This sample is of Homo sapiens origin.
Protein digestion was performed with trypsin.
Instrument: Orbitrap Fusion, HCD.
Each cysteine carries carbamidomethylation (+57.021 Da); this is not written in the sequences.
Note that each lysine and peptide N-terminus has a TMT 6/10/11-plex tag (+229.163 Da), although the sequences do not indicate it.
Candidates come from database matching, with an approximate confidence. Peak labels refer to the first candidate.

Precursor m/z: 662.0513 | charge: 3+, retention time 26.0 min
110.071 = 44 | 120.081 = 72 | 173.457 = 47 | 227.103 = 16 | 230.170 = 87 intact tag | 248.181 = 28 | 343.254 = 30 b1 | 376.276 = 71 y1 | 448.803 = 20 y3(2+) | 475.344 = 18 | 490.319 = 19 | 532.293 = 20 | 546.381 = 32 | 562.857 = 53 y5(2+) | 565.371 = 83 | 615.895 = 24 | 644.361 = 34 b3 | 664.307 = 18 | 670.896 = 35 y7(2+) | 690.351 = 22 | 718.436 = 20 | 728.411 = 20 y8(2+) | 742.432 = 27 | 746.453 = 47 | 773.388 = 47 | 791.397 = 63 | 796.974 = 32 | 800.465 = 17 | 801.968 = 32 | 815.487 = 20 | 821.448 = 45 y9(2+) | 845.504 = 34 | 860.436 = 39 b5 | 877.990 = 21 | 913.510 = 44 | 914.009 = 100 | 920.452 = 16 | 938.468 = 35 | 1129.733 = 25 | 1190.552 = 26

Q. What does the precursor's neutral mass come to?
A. By the relation M = (m/z − 1.00728) × 3, M is 1983.132 Da.

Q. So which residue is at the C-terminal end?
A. It is lysine (K).

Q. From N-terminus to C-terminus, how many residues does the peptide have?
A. 10 residues long.

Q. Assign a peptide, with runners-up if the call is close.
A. LWDTDVEYKK
Estimated confidence: 0.99

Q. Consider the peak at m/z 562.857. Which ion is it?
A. It is y5(2+) at m/z 562.857: the last 5 residues (VEYKK), charge 2+.

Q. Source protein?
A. Transducin beta-like protein 2 (TBL2, Q9Y4P3), residues 305 to 314.

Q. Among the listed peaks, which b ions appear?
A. b1, b3 and b5.

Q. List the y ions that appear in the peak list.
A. y1, y3, y5, y7, y8 and y9.